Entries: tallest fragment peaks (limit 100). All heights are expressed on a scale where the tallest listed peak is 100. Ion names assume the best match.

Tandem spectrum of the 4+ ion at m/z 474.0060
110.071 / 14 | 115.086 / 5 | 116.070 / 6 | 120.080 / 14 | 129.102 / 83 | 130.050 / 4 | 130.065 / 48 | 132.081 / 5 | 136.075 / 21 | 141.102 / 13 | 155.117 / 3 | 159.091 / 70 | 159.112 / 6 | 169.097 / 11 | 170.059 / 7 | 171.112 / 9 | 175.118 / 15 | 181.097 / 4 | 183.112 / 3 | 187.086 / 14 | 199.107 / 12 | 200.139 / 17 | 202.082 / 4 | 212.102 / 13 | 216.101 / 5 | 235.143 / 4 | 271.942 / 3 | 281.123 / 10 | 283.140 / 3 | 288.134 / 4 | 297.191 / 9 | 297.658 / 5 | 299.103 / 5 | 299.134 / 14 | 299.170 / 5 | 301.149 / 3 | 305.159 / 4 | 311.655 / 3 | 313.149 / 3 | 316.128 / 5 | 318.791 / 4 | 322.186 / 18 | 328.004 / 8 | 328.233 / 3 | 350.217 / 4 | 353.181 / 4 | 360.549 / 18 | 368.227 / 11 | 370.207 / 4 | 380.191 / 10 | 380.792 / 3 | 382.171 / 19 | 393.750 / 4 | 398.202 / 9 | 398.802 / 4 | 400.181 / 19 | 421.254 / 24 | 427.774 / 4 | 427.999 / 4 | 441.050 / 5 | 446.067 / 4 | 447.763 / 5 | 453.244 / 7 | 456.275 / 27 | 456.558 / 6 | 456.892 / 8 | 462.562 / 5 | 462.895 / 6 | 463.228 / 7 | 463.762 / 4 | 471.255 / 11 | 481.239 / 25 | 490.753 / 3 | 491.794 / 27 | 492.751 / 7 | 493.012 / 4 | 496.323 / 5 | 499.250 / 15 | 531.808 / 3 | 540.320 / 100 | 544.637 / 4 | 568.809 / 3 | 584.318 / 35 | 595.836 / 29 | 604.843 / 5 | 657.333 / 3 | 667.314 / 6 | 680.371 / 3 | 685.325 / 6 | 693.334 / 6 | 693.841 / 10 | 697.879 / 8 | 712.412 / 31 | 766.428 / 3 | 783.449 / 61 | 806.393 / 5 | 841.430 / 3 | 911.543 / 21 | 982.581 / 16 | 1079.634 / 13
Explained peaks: 120.080 immonium F | 136.075 immonium Y | 141.102 internal PA-CO | 159.091 immonium W | 169.097 internal PA | 171.112 a2 | 175.118 y1 | 181.097 b2-H2O | 199.107 b2 | 200.139 internal AK | 202.082 internal NS | 212.102 internal PN | 281.123 internal PNS-H2O | 283.140 internal NSV-H2O | 288.134 internal WE-CO | 297.191 internal PAK | 299.134 internal PNS | 301.149 internal NSV | 305.159 y2-NH3 | 313.149 b3 | 316.128 internal WE | 322.186 y2 | 328.233 internal KAK | 360.549 y9+++ | 368.227 internal PAKA | 382.171 b4-H2O | 398.202 internal PNSV | 400.181 b4 | 421.254 y3 | 447.763 y7-NH3++ | 456.275 y7++ | 471.255 a5 | 481.239 b5-H2O | 491.794 y8++ | 496.323 internal PAKAK | 499.250 b5 | 531.808 y9-NH3++ | 540.320 y9++ | 584.318 y4 | 595.836 y10-H2O++ | 604.843 y10++ | 657.333 a6 | 667.314 b6-H2O | 685.325 b6 | 697.879 y11++ | 712.412 y5 | 766.428 y6-NH3 | 783.449 y6 | 911.543 y7 | 982.581 y8 | 1079.634 y9
Leading candidate: TPNSVWEPAKAKYVFR [near certain]
Calculated mass: 1891.9945 Da; Bonds covered: 14 of 15; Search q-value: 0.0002; Order not shown by the fragments: T1-P2

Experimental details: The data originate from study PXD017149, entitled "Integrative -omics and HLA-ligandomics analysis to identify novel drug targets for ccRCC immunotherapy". The sample was prepared from Homo sapiens. Sample details: material: tumor tissue; clinical group: clear cell renal cell carcinoma; extract: HLA class II peptides (Tü39 and L243 immunoprecipitation). Measurement was carried out with no protease digestion. Which instrument and fragmentation? LTQ Orbitrap and HCD.